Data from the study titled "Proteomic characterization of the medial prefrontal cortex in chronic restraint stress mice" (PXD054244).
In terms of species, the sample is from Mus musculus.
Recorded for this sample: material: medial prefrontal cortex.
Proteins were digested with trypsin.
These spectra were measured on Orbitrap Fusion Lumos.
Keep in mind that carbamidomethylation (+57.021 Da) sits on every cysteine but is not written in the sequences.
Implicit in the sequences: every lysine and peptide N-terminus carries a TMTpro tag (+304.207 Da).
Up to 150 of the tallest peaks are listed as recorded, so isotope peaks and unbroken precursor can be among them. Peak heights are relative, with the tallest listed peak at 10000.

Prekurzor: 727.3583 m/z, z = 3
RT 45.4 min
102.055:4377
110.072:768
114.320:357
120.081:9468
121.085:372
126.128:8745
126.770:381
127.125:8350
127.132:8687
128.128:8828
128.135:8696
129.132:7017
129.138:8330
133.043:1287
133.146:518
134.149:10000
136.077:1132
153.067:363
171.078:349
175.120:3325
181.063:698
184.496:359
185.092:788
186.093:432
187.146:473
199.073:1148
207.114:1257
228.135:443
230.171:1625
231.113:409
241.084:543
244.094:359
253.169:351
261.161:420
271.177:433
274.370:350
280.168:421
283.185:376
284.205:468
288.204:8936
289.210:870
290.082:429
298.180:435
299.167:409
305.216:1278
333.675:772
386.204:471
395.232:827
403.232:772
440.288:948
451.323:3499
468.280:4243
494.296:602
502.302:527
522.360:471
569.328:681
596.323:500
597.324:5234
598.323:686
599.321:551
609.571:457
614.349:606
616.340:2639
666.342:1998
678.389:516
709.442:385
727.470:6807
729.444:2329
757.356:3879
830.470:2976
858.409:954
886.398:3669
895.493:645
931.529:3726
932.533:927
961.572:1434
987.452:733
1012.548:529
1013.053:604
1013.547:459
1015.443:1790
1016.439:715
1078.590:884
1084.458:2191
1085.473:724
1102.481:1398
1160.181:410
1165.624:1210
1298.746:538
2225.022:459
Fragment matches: 175.120 y1, 288.204 y2, 403.232 y3, 502.302 y4, 616.340 y5, 830.470 y7, 931.529 y8, 1078.590 y9, 1165.624 y10, 468.280 b1, 597.324 b2, 757.356 b3, 886.398 b4, 1015.443 b5, 1102.481 b6, 271.177 y2-17, 386.204 y3-17, 1084.458 b6-18, 440.288 a1, 569.328 a2, 858.409 a4, 987.452 a5, 228.135 internal LN, 290.082 internal EC, 102.055 Imm-E, 120.081 Imm-F, 133.043 Imm-C(cam), 136.077 Imm-Y, 305.216 cleaved tag, 126.128 tag reporter, 127.125 tag reporter, 127.132 tag reporter, 128.128 tag reporter, 128.135 tag reporter, 129.132 tag reporter, 129.138 tag reporter, 133.146 tag reporter, 134.149 tag reporter, 121.085 Imm-F isotope, 289.210 y2 isotope, 598.323 b2 isotope, 599.321 b2 2nd isotope, 932.533 y8 isotope, 1016.439 b5 isotope
Candidate peptides:
1. YECEESFTTLNVDIR [near certain]
Molecular formula: C88[13C]7H147N21[15N]2O33S
Precursor error: +4.7 ppm
Bonds covered: 13 of 14